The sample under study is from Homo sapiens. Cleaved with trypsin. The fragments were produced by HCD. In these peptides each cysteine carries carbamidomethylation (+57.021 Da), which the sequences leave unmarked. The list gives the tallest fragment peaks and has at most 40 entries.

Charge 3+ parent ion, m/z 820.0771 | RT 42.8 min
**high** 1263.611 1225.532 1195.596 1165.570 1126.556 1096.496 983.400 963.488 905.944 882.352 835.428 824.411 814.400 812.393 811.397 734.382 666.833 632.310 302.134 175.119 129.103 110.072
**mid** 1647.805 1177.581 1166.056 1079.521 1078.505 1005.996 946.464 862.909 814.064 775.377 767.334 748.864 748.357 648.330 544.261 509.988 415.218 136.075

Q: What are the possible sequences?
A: KGDFSLYPTSVHYQTPLGYER
Chance of being right: 0.99
Alternatives: nothing close

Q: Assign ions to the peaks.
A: Imm-H 110.072; Imm-Y 136.075; y1 175.119; y10^2 632.310; b6 648.330; b12^2 666.833; y6 734.382; b13^2 748.357; b13^2 isotope 748.864; b7 811.397; b14^2 812.393; parent-18^3 814.064; parent-17^3 814.400; y14^2 824.411; y7 835.428; b15^2 862.909; y15^2 905.944; y8-17 946.464; y8 963.488; y17^2 1005.996; b10-18 1078.505; y18^2 1079.521; y9 1126.556; y20^2 1165.570; b11-18 1177.581; b11 1195.596; y10 1263.611; y14 1647.805

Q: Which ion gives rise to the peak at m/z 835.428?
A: m/z 835.428 is y7: the last 7 residues (TPLGYER), charge 1+.